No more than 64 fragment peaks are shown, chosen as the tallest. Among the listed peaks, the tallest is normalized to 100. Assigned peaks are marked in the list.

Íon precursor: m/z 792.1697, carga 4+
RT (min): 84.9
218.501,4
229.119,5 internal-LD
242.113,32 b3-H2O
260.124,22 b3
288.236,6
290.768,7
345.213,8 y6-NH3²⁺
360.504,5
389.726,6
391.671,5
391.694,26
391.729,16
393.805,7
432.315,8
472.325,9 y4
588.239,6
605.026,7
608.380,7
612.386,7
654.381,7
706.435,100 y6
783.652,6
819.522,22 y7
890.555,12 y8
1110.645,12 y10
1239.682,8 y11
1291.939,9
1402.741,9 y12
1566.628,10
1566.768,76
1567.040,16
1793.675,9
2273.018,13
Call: TTGIVLDSGDGVTHTVPIYEGYALPHAILR
Estimated confidence: 0.90
Could also be: n/a
Mods: none
Chemical formula: C143H225N37O44
Calculated mass: 3164.6506 Da
Matched intensity: 48%
Bonds covered: 8 of 29
Measured neutral mass: 3164.650 Da
Order taken from the database: T1-G3, I4-I18, G21-Y22, P25-H26, A27-R30

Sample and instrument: Derived from Schistosoma mansoni. The sample: material: esophageal fragment of adult worm; time: adult, 45 days after mouse infection. The digestion used trypsin. MS used: Q Exactive HF.